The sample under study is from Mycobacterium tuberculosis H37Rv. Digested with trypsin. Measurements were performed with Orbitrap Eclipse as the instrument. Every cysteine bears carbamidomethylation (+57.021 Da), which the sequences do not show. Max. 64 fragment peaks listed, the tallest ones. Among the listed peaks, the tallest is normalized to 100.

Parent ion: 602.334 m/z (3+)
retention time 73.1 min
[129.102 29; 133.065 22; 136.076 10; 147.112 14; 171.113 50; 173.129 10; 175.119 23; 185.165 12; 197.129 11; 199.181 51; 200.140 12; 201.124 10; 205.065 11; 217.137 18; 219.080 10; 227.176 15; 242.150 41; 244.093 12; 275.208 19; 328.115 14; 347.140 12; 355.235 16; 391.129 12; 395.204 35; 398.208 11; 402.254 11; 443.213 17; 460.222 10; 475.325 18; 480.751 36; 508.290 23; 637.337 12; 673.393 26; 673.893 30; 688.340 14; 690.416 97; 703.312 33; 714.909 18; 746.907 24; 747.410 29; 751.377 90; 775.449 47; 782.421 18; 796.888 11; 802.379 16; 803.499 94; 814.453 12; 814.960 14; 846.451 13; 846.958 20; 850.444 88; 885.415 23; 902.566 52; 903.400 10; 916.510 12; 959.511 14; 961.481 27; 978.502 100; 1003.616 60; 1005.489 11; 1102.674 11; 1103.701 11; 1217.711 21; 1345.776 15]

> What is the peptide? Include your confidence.
LGAAM(ox)GADVTVLSQSLKK - 0.99

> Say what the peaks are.
129.102 -> y1-H2O, 147.112 -> y1, 171.113 -> b2, 242.150 -> b3, 244.093 -> internal GAD, 275.208 -> y2, 347.140 -> internal GAAM(ox), 391.129 -> internal M(ox)GAD, 402.254 -> y7^2+, 460.222 -> b5, 475.325 -> y4, 673.393 -> y13^2+, 673.893 -> y13^2+ isotope, 690.416 -> y6, 703.312 -> b8, 714.909 -> y14-CH4SO^2+, 746.907 -> y14^2+, 747.410 -> y14^2+ isotope, 782.421 -> y15^2+, 802.379 -> b9, 803.499 -> y7, 814.453 -> y17-CH4SO^2+, 814.960 -> y17-CH4SO^2+ isotope, 846.451 -> y17^2+, 846.958 -> y17^2+ isotope, 885.415 -> b10-H2O, 902.566 -> y8, 1003.616 -> y9, 1217.711 -> y11, 1345.776 -> y13
Apparently also in the isolation window: LLQVNEIGYR (2+, m/z 602.84): 175.119 -> y1, 227.176 -> b2, 355.235 -> b3, 395.204 -> y3, 508.290 -> y4, 751.377 -> y6, 850.444 -> y7, 978.502 -> y8